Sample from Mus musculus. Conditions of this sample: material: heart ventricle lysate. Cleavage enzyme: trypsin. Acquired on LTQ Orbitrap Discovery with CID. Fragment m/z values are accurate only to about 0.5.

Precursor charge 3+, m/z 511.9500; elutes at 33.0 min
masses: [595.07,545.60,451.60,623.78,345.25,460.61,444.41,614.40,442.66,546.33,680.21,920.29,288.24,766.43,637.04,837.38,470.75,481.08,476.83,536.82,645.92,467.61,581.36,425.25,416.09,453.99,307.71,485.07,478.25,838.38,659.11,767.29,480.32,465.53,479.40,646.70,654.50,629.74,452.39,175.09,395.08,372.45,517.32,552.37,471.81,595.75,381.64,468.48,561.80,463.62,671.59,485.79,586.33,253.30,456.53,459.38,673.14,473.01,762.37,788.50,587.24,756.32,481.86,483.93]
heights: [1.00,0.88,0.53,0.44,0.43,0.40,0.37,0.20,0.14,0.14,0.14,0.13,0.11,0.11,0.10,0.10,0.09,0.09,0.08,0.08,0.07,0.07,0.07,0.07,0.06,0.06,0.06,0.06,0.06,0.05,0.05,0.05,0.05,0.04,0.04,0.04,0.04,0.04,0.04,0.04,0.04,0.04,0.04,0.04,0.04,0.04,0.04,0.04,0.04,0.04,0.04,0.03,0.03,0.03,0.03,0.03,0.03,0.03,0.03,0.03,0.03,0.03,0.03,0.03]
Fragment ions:
  175.09 y1
  288.24 y2
  345.25 y3
  425.25 b8^2
  444.41 y4
  460.61 b9^2
  545.60 b11^2
  595.07 b12^2
  614.40 y6
  623.78 b13^2
  680.21 b14^2 or y14-17^2
  762.37 b7
Peptide candidates:
* [Carbamidomethyl]-TSKDTTASAVAVGLR - 0.70
Measured neutral mass: 1532.828 Da